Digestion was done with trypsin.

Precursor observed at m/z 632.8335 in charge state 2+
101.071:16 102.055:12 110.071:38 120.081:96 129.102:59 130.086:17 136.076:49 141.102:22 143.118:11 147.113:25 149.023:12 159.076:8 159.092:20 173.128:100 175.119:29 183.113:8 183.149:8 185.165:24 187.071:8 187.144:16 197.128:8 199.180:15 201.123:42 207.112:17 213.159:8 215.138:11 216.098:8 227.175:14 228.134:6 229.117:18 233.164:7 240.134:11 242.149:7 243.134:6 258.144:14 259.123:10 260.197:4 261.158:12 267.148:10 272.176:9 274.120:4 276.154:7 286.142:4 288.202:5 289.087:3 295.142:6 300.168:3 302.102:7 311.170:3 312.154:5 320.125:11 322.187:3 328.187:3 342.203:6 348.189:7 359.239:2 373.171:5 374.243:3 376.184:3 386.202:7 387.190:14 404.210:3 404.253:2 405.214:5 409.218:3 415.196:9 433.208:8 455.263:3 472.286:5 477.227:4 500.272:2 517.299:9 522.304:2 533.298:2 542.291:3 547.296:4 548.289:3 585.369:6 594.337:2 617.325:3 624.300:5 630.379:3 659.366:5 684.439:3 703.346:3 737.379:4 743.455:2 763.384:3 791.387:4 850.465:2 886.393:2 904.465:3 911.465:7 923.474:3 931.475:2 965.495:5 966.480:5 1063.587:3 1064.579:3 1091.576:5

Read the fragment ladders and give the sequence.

A neutral mass of 1263.652 Da follows from the precursor at m/z 632.8335 with charge 2+.

y series, read from the C-terminus, beginning at water plus a proton (19.018):
y1 147.113: +128.095 = K
y2 261.158: +114.045 = N
y3 348.189: +87.031 = S
y4 477.227: +129.038 = E
y5 624.300: +147.073 = F
y6 737.379: +113.079 = L/I
y7 850.465: +113.086 = L/I
y8 965.495: +115.030 = D
What remains between the final y ion and the whole peptide (MH+)? 299.16 = a gap that could be L/I + W

b fragments, read from the N-terminus, starting with one proton (1.007):
b2 300.168: +299.161 = a gap that could be L/I + W
b3 415.196: +115.028 = D

That gives [gap 299.161]DLLFESNK; these steps do not settle the rest. L stands for leucine or isoleucine, which have the same mass.

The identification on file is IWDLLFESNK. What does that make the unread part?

- IW: calculated 299.163, observed 299.161
Total: 1263.650 Da calculated, 1263.652 Da from the precursor.

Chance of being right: 99%
Interpreted peaks: 147.113: y1, 261.158: y2, 348.189: y3, 477.227: y4, 624.300: y5, 737.379: y6, 850.465: y7, 965.495: y8, 300.168: b2, 415.196: b3, 129.102: y1-H2O, 130.086: y1-NH3, 272.176: a2, 342.203: int DLL, 374.243: int LLF, 102.055: immonium E, 120.081: immonium F, 159.092: immonium W
Further peaks fit a co-eluting peptide: SLGDFLLLQEK (2+, m/z 631.85): 201.123: b2, 258.144: b3, 276.154: y2, 373.171: b4, 517.299: y4, 630.379: y5